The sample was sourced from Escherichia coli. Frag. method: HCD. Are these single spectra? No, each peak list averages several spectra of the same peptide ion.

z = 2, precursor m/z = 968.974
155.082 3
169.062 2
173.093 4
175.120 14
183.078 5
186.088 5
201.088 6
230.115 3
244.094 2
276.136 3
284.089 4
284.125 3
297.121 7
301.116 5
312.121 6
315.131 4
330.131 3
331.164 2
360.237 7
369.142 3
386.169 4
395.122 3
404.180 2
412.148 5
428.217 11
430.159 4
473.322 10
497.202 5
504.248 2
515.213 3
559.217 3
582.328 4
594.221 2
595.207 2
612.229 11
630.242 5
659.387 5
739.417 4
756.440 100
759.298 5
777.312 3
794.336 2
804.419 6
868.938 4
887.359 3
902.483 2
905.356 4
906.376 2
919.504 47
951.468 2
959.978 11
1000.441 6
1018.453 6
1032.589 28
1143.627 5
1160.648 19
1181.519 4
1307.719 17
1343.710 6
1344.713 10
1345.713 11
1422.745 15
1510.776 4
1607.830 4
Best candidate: EAEGQDFQLYPGELGKR (0.99)
Modifications: none; Matched intensity: 84%
Peaks accounted for:
- y1, 175.120
- y3, 360.237
- y4, 473.322
- y6, 659.387
- y7, 756.440
- y8, 919.504
- y9, 1032.589
- y10, 1160.648
- y11, 1307.719
- y12, 1422.745
- y14, 1607.830
- y14++, 804.419
- y15++, 868.938
- b2, 201.088
- b3, 330.131
- b5, 515.213
- b6, 630.242
- b7, 777.312
- b9, 1018.453
- b10, 1181.519
- y7-NH3, 739.417
- y8-NH3, 902.483
- y10-NH3, 1143.627
- b2-H2O, 183.078
- b3-H2O, 312.121
- b4-H2O, 369.142
- b5-H2O, 497.202
- b6-H2O, 612.229
- b7-H2O, 759.298
- b8-H2O, 887.359
- b9-H2O, 1000.441
- a2, 173.093
- prec-H2O++, 959.978
- int(PG), 155.082
- int(GQ), 186.088
- int(QD), 244.094
- int(FQ), 276.136
- int(PGE), 284.125
- int(EGQ-H2O), 297.121
- int(GQD), 301.116
- int(EGQ), 315.131
- int(AEGQ), 386.169
- int(EGQD), 430.159
- int(DFQL), 504.248
- int(PGELGK), 582.328